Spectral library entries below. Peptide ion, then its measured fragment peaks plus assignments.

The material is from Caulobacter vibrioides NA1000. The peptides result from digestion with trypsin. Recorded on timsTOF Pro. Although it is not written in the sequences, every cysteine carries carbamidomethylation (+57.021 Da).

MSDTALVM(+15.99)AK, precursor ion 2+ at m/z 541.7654
218.147 11 y2
219.081 11 b2
241.082 10
260.194 15
270.110 15
286.103 13
301.183 22
302.192 15
304.108 9
310.176 20
316.214 12
331.122 10
334.101 31 b3
339.129 19
357.136 20
357.145 13
357.208 11
360.195 11 int(LVM(+15.99))
365.185 60 y3
375.151 17 int(SDTA)
377.004 9
400.256 13 y4-CH4SO
401.252 13
435.160 22 b4
460.189 14
464.254 69 y4
488.218 11
488.237 21
496.302 11
500.258 10
506.294 19
513.339 30 y5-CH4SO
527.709 9
570.293 30
577.338 99 y5
584.376 75 y6-CH4SO
587.298 13
587.315 15
589.232 23
594.181 10
641.331 10
648.316 11
648.373 100 y6
654.348 9
661.280 11
685.429 39
691.375 10
749.419 91 y7
755.383 12
774.354 28
783.441 12
800.451 56 y8-CH4SO
806.409 17
846.439 49 y8-H2O
853.375 13
864.450 94 y8
870.403 46
887.484 52 y9-CH4SO
889.487 17
933.476 14 y9-H2O
933.486 20
951.478 96 y9
970.539 12
1083.524 85
Estimated probability: 99%

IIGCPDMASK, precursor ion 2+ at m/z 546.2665
199.181 1 a2
213.087 2 int(PD)
227.174 2 b2
234.144 1 y2
284.197 2 b3
301.223 2
305.181 3 y3
331.145 3 int(IGC)
344.125 5 int(PDM)
387.173 2
415.165 7 int(PDMA)
416.234 3 a4
430.135 2 int(GCPD)
436.222 11 y4
444.227 1 b4
485.184 2
489.217 4
501.180 1
502.195 2 int(PDMAS)
533.185 1
541.208 1
551.247 3 y5
556.218 1
561.182 4
614.196 2
630.290 2 y6-H2O
632.217 8
648.301 51 y6
662.222 1
691.253 1
719.247 2
745.302 1
774.335 1
790.327 2 y7-H2O
791.312 1 y7-NH3
808.335 12 y7
847.337 1 y8-H2O
848.336 1
865.353 100 y8
977.430 8
978.437 22 y9
1091.525 3 precursor
Estimated probability: 99%

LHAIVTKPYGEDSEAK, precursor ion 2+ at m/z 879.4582
160.604 4
217.084 1
219.154 2
252.154 2
322.188 7 b3
408.280 2
434.233 2 y4
435.271 8 b4
490.323 1
504.304 1
517.328 1
522.309 2
534.342 5 b5
582.697 1
606.299 1
607.391 1 a6
635.388 6 b6
654.629 1
735.316 1 y7
754.887 4
755.378 1
763.495 3 b7
771.396 1
806.398 1 b15²⁺
822.911 3 y15²⁺
849.330 1
870.416 1
881.444 1
897.417 1
995.432 10 y9
1224.571 2 y11
1739.898 4
1757.910 100 precursor
Estimated probability: 99%